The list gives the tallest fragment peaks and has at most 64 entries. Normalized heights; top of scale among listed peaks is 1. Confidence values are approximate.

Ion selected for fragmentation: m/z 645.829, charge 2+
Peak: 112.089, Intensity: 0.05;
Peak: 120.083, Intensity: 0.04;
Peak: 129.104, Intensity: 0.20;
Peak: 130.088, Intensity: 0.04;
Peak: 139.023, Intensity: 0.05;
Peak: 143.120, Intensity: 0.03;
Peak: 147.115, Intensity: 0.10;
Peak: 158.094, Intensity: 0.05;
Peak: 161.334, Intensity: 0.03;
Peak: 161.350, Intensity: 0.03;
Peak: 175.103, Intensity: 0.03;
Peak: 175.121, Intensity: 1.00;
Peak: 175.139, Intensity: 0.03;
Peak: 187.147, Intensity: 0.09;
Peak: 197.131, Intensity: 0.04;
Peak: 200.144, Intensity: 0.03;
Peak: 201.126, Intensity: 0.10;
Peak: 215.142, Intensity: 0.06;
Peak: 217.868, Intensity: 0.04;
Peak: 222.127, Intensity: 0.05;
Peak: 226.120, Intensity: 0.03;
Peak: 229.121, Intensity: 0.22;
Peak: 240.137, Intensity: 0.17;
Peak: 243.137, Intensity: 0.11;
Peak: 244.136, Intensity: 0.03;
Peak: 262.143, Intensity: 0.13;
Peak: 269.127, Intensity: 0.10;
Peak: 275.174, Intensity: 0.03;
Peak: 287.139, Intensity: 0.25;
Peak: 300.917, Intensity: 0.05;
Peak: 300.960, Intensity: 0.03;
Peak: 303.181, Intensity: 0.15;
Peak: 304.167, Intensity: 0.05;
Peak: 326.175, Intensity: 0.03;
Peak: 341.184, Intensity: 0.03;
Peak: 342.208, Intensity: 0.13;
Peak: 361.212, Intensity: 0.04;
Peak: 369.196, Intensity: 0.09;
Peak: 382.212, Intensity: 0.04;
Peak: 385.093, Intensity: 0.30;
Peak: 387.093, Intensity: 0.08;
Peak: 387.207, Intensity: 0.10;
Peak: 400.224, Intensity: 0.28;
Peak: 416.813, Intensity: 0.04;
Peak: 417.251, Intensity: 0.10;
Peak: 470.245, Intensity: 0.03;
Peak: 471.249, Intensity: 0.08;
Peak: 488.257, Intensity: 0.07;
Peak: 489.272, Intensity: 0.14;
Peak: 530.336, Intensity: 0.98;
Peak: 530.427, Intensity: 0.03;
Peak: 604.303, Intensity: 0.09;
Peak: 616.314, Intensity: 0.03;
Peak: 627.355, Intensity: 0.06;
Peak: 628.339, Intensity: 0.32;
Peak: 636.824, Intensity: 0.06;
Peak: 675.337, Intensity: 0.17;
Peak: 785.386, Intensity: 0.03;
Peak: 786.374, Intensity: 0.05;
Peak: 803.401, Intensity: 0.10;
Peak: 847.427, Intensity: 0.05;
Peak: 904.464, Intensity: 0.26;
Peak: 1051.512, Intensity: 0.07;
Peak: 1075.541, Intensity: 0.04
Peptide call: [Gln->pyro-Glu]-QKFTQADGAVDK
Estimated probability: 0.99
Mods: cyclisation to pyroglutamate on the N-terminus
Molecular formula: C56H87N15O20
Theoretical neutral mass: 1289.6252 Da
Intensity explained: 24%
Backbone bonds with an ion: 9 of 11
Order not fixed by the main ion series: Q1-K2, G8-A9
Fragment ions: 120.083 (F immonium), 129.104 (y(1)-H2O), 130.088 (y(1)-NH3), 147.115 (y(1)), 222.127 (b(2)-H2O), 240.137 (b(2)), 262.143 (y(2)), 361.212 (y(3)), 369.196 (b(3)-H2O), 387.207 (b(3)), 470.245 (b(4)-H2O), 488.257 (b(4)), 489.272 (y(5)), 604.303 (y(6)), 616.314 (b(5)), 636.824 (precursor-H2O 2+), 675.337 (y(7)), 785.386 (y(8)-H2O), 786.374 (y(8)-NH3), 803.401 (y(8)), 1051.512 (y(10))

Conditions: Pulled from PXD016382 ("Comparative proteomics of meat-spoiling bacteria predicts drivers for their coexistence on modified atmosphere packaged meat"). Conditions of this sample: material: bacterial cells; medium: meat simulation medium; time: exponential growth phase. Proteins were proteolysed with trypsin. The fragmentation method was HCD, and the measurements were made on Q Exactive HF-X.